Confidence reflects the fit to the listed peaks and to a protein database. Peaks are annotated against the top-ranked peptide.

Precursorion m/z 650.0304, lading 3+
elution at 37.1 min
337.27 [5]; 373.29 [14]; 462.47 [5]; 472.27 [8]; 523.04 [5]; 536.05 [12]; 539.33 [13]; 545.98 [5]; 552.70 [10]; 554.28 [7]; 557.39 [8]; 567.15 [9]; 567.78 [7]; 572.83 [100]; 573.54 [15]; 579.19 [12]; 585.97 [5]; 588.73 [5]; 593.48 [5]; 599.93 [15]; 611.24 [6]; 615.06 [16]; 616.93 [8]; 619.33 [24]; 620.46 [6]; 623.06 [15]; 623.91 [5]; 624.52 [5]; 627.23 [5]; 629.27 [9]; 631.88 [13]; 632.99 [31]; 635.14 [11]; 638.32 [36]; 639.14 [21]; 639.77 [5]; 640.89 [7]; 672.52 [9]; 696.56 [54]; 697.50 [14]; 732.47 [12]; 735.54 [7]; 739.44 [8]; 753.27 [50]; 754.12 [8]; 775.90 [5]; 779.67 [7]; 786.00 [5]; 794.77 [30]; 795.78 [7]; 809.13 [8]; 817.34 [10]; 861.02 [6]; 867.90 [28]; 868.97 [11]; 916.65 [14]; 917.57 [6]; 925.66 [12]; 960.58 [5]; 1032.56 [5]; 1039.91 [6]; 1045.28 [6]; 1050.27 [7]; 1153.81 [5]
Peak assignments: y3 +PTR = 373.29, y4 +V = 472.27, y5 +M(ox) = 619.33, y6 +L = 732.47, y8 +AL = 916.65, y9(2+) +Q = 523.04, y12(2+) +PHI = 696.56, y13(2+) +L = 753.27, y14(2+) +Q = 817.34, y15(2+) +T = 867.90, b5 = 557.39, b9 = 1032.56, b10(2+) +A = 552.70, y15-H2O(3+) = 572.83, b11-H2O(2+) = 599.93, b5-H2O or y14-H2O(3+) = 539.33, y5 13C = 620.46, y8 13C = 917.57
Match: VDTQLPHIQALLM(ox)VPTR
Chance of being right: 99%
Formula: C86H146N24O25S
Precursor error: +4.2 ppm
Explained intensity: 46%
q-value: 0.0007
Protein: Probable eukaryotic initiation factor 4A (Tb10.70.3290, Q38BK1)
Species: Trypanosoma brucei
Observed mass: 1947.069 Da

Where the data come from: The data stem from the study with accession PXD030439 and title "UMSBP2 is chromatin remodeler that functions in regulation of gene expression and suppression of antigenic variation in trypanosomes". Sample from Trypanosoma brucei. Experimental condition: material: cell lysate; treatment: affinity pull-down with TbUMSBP2 bait; extract: high-salt eluate, SDS-PAGE gel band, tryptic digest. The proteins were cleaved with trypsin. Mass spectrometer: LTQ Orbitrap. Fragmentation method: CID. Expect fragment mass errors of up to 0.5 m/z.